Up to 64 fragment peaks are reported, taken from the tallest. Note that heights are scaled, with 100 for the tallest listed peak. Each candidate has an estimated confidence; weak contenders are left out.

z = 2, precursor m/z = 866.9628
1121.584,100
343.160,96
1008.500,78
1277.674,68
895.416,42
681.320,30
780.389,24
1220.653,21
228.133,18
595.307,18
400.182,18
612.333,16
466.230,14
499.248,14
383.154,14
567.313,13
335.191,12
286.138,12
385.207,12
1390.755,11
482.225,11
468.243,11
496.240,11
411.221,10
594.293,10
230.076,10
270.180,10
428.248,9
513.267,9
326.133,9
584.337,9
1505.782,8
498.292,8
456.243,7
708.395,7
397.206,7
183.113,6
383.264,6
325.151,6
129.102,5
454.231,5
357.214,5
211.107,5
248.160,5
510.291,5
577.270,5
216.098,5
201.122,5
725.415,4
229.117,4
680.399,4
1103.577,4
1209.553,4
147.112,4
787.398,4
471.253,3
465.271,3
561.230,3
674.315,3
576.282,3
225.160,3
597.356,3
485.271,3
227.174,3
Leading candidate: LNDLGVIIDVSQMSTK
Match confidence: almost certain
Runners-up: nothing close
Elemental formula: C74H129N19O26S
Precursor error: +1.9 ppm
Matched intensity: 84%
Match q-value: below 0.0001
Observed mass: 1731.911 Da
Order taken from the database: L1-N2
Marked peaks:
1121.584,100 (y10)
343.160,96 (b3)
1008.500,78 (y9)
1277.674,68 (y12)
895.416,42 (y8)
681.320,30 (y6)
780.389,24 (y7)
1220.653,21 (y11)
228.133,18 (b2)
595.307,18 (b6-NH3)
400.182,18 (internal NDLG)
612.333,16 (b6)
466.230,14 (y4)
499.248,14 (unassigned)
383.154,14 (unassigned)
567.313,13 (unassigned)
335.191,12 (y3)
286.138,12 (internal DLG)
385.207,12 (internal DLGV)
1390.755,11 (y13)
482.225,11 (unassigned)
468.243,11 (unassigned)
496.240,11 (b5-NH3)
411.221,10 (unassigned)
594.293,10 (y5)
230.076,10 (internal ND)
270.180,10 (internal LGV)
428.248,9 (a4)
513.267,9 (b5)
326.133,9 (b3-NH3)
584.337,9 (a6)
1505.782,8 (y14)
498.292,8 (unassigned)
456.243,7 (b4)
708.395,7 (b7-NH3)
397.206,7 (unassigned)
183.113,6 (unassigned)
383.264,6 (internal LGVI)
325.151,6 (b3-H2O)
129.102,5 (y1-H2O)
454.231,5 (unassigned)
357.214,5 (unassigned)
211.107,5 (b2-NH3)
248.160,5 (y2)
510.291,5 (unassigned)
577.270,5 (unassigned)
216.098,5 (internal SQ)
201.122,5 (internal DL-CO)
725.415,4 (b7)
229.117,4 (internal DL)
680.399,4 (unassigned)
1103.577,4 (y10-H2O)
1209.553,4 (unassigned)
147.112,4 (y1)
787.398,4 (unassigned)
471.253,3 (unassigned)
465.271,3 (unassigned)
561.230,3 (unassigned)
674.315,3 (unassigned)
576.282,3 (y5-H2O)
225.160,3 (unassigned)
597.356,3 (unassigned)
485.271,3 (a5)
227.174,3 (internal II)

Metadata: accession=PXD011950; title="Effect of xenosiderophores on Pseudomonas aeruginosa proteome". The sample comes from Pseudomonas aeruginosa PAO1. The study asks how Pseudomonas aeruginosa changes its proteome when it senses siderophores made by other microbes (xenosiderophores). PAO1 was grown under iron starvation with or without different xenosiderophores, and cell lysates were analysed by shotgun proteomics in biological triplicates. Protease: trypsin. These spectra were measured on Q Exactive.